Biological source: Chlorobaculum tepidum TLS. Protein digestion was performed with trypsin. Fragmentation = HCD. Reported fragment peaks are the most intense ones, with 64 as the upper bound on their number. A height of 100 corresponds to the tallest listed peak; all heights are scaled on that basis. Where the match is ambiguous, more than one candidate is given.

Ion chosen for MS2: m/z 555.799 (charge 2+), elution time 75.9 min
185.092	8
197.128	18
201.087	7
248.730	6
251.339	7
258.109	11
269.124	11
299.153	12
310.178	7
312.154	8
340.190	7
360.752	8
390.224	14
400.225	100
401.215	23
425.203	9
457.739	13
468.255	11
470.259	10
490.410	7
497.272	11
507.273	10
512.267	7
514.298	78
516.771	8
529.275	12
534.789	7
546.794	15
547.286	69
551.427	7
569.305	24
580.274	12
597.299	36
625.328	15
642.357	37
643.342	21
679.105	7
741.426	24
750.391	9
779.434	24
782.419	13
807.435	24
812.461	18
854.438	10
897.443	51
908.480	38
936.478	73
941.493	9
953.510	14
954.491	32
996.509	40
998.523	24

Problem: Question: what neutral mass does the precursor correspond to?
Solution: Take the m/z, subtract 1.00728, multiply what remains by 2, and you get 1109.583 Da.

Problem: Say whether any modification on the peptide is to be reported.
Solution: No, none to report.

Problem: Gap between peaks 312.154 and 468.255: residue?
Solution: The gap is 156.101, which matches arginine (R), residue mass 156.101.

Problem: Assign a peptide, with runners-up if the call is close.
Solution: PVDREPLER, almost certain

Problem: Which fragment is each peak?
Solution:
197.128  b2
299.153  b5++
312.154  b3
400.225  y6++
457.739  y7++
468.255  b4
497.272  y4-NH3
507.273  y8++
514.298  y4
546.794  precursor-H2O++
547.286  precursor-NH3++
569.305  a5
580.274  b5-NH3
597.299  b5
625.328  y5-H2O
643.342  y5
782.419  y6-NH3
807.435  b7
897.443  y7-NH3
908.480  a8
936.478  b8
996.509  y8-NH3

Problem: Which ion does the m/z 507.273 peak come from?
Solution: You are looking at y8++ at m/z 507.273, which corresponds to the last 8 residues (VDREPLER), charge 2+.

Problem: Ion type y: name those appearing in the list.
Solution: y4, y5, y6, y7 and y8.

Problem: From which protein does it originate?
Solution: Glutamate synthase, small subunit (gltD-2, Q8KFC5), residues 15 to 23.